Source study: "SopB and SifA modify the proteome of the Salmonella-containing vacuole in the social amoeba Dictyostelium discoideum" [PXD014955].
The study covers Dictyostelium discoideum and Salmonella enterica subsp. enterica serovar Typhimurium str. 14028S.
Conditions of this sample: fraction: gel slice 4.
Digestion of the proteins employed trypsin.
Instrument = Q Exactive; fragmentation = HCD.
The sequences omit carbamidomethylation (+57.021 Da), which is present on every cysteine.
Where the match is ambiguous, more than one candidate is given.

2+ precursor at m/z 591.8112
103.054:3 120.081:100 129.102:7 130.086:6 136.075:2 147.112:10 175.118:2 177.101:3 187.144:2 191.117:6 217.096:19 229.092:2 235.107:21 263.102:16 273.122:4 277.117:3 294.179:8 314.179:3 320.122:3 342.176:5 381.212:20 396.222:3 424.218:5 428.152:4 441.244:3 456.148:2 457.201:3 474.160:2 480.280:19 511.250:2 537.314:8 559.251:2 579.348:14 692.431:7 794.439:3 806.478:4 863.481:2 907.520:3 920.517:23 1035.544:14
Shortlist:
#1 FDGGNLVVSFK (confidence 0.99)
Theoretical neutral mass: 1181.6081 Da
Mass error: -0.2 ppm
Explained intensity: 77%
Protein match: Uncharacterized protein (DDB_G0293724, Q54BI8)
Species: Dictyostelium discoideum
Ion assignments: 120.081 (imm F) | 129.102 (y1-H2O) | 130.086 (y1-NH3) | 147.112 (y1) | 229.092 (int. GGN) | 235.107 (a2) | 263.102 (b2) | 294.179 (y2) | 320.122 (b3) | 342.176 (int. GGNL) | 381.212 (y3) | 474.160 (b5-NH3) | 480.280 (y4) | 579.348 (y5) | 692.431 (y6) | 806.478 (y7) | 920.517 (y9) | 1035.544 (y10)